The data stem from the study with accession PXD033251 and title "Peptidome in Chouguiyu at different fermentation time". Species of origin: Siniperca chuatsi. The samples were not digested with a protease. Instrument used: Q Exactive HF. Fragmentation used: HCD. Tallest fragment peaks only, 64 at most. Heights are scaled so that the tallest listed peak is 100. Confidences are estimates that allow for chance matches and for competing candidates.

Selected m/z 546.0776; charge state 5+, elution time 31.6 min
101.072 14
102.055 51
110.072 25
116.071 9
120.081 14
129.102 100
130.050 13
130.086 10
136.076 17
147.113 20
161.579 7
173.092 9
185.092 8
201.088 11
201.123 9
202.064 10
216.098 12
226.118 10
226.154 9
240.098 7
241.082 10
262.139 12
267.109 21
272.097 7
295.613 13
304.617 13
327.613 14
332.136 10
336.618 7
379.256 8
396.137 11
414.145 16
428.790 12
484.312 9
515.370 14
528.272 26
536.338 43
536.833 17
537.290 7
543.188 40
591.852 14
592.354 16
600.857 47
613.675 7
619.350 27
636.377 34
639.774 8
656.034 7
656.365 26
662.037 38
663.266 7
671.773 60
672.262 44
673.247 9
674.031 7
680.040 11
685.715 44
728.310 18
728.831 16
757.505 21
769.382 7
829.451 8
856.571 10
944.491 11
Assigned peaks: 147.113 (y1), 515.370 (y4), 757.505 (y6), 379.256 (y6²⁺), 856.571 (y7), 428.790 (y7²⁺), 536.338 (y9²⁺), 600.857 (y10²⁺), 636.377 (y11²⁺), 619.350 (y16³⁺), 662.037 (y17³⁺), 685.715 (y18³⁺), 267.109 (b2), 414.145 (b3), 543.188 (b4), 272.097 (b4²⁺), 336.618 (b5²⁺), 671.773 (b11²⁺), 728.310 (b12²⁺), 129.102 (y1-H2O), 130.086 (y1-NH3), 591.852 (y10-H2O²⁺), 396.137 (b3-H2O), 327.613 (b5-H2O²⁺), 173.092 (int(EA-CO)), 201.088 (int(EA)), 216.098 (int(SQ)), 101.072 (Q immonium), 102.055 (E immonium), 110.072 (H immonium), 592.354 (y10-H2O²⁺+i)
Peptide call: HEM(ox)EEAQERADIAESQVNKLRVK
Conf.: 0.99
Mods: oxidation on M3; Calculated monoisotopic mass: 2725.3453 Da; Precursor mass error: +2.3 ppm; Share of listed intensity explained: 66%; Order not shown by the fragments: H1-E2, E8-D11, S15-Q16, N18-K19, L20-V22